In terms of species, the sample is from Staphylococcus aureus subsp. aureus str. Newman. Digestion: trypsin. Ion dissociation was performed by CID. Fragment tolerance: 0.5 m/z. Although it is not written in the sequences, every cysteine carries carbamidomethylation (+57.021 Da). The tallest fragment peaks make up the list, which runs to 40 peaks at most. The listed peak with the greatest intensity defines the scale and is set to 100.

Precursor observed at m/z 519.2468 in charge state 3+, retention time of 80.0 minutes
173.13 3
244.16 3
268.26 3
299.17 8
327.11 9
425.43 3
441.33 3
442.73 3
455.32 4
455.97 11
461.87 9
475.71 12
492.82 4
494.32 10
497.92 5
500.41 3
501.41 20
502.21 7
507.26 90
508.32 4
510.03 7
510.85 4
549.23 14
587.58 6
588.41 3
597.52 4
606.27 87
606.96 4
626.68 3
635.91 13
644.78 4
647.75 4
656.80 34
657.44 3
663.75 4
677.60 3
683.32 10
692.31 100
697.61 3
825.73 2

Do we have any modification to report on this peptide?
Yes; a heavy SILAC label on K13.

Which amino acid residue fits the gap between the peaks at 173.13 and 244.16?
For a gap of 71.03, the match is alanine (A), with residue mass 71.04.

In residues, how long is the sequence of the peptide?
A total of 13 residues.

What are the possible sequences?
1. GDATNFTHWEELK(+8.01), probability 99%

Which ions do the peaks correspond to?
b2 = 173.13, b3 = 244.16, y2 = 268.26, b4-H2O = 327.11, y6 2+ = 425.43, y11 3+ = 461.87, y7 2+ = 475.71, y8 2+ = 549.23, b6 or y9 2+ = 606.27, b11-H2O 2+ = 635.91, b11 2+ = 644.78, y10 2+ = 656.80, y11-H2O 2+ = 683.32, y11 2+ = 692.31

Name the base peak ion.
At m/z 692.31: y11 2+, corresponding to the last 11 residues (ATNFTHWEELK), charge 2+.

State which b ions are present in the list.
b2, b3 and b11.